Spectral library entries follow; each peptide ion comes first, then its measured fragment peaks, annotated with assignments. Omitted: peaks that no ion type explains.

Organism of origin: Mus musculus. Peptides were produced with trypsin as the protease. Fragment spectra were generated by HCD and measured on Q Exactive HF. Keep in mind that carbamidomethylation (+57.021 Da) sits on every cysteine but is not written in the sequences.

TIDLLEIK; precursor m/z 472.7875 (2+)
[615.408,100] "y(5)"
[502.324,71] "y(4)"
[260.197,62] "y(2)"
[312.155,41] "b(3)-18"
[356.218,36] "internal LLE"
[371.229,32] "y(3)-18"
[147.113,29] "y(1)"
[469.303,26] "internal LLEI"
[389.240,21] "y(3)"
[330.166,17] "b(3)"
[187.144,15] "a(2)"
[215.139,11] "b(2)"
[197.129,9] "b(2)-18"
[242.186,8] "y(2)-18"
Reliability: 99%

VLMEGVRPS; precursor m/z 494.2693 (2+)
[775.378,100] "y(7)"
[185.165,60] "a(2)"
[644.337,53] "y(6)"
[515.294,50] "y(5)"
[213.160,34] "b(2)"
[888.463,15] "y(8)"
[203.103,8] "y(2)"
[626.326,7] "y(6)-18"
[233.096,6] "internal ME-28"
[359.204,6] "y(3)"
[261.091,6] "internal ME"
Reliability: 99%

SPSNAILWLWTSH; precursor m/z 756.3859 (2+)
[156.077,100] "y(1)"
[942.485,97] "y(7)"
[530.237,88] "y(4)"
[344.157,88] "y(3)"
[829.400,82] "y(6)"
[457.205,80] "b(5)"
[243.109,73] "y(2)"
[157.098,68] "a(2)"
[185.092,62] "b(2)"
[643.321,54] "y(5)"
[440.178,46] "b(5)-17"
[370.173,38] "internal PSNA"
[1055.572,36] "y(8)"
[542.295,31] "a(6)"
[570.290,31] "b(6)"
[553.265,29] "b(6)-17"
[413.255,28] "internal ILW"
[159.092,26] "imm(W)"
[386.166,22] "b(4)"
[273.120,22] "internal SNA"
[1126.607,22] "y(9)"
[300.172,22] "internal LW"
[254.114,20] "b(3)-18"
[439.194,20] "b(5)-18"
[225.098,20] "y(2)-18"
[429.210,20] "a(5)"
[299.135,20] "internal PSN"
[272.124,19] "b(3)"
Reliability: 99%